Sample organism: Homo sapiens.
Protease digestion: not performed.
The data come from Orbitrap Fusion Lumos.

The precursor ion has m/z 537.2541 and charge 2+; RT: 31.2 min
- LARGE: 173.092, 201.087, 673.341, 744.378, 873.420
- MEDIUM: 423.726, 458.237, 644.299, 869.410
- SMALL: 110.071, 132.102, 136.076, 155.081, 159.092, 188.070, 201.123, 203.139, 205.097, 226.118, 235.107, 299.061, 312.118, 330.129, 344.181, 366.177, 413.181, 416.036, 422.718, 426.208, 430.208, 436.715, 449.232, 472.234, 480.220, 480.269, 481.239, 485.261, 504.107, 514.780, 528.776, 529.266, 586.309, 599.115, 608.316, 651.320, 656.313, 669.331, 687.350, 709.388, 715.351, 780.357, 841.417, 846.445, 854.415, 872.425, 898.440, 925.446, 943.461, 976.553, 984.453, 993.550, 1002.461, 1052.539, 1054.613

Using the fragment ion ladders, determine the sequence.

Precursor m/z = 537.2541, charge = 2+, neutral mass = 1072.494 Da.

y series from the C-terminal end, starting value H2O + H+ (19.018):
y1 205.097: +186.079 = W
y3 430.208: +225.111 = possibly P + Q (order not shown)
y4 586.309: +156.101 = R
y5 673.341: +87.032 = S
y6 744.378: +71.037 = A
y7 873.420: +129.042 = E
y8 1002.461: +129.041 = E
Gap between the last y ion and the whole peptide (MH+): 71.04 = A

b ions: N-terminus first, starting mass one proton (1.007):
b2 201.087: +200.080 = possibly A + E, or C + P (order not shown)
b3 330.129: +129.042 = E
b? 644.299: +314.170 = possibly K + W (order not shown)
b? 869.410: +225.111 = possibly P + Q (order not shown)
Last b ion to MH+ minus water: 186.08 = W

Sequence with mass gaps: AEEASR{225.111}W.

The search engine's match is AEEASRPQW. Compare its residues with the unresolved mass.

The gap of 225.111 is PQ, calculated 225.111.
Total: 1072.494 Da calculated, 1072.494 Da from the precursor.

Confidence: very high, 99%
Labelled peaks: 205.097 [y1] | 430.208 [y3] | 586.309 [y4] | 673.341 [y5] | 744.378 [y6] | 873.420 [y7] | 1002.461 [y8] | 201.087 [b2] | 330.129 [b3] | 644.299 [b6] | 869.410 [b8] | 413.181 [y3-NH3] | 656.313 [y5-NH3] | 984.453 [y8-H2O] | 312.118 [b3-H2O] | 173.092 [a2] | 841.417 [a8] | 226.118 [internal PQ] | 159.092 [imm W]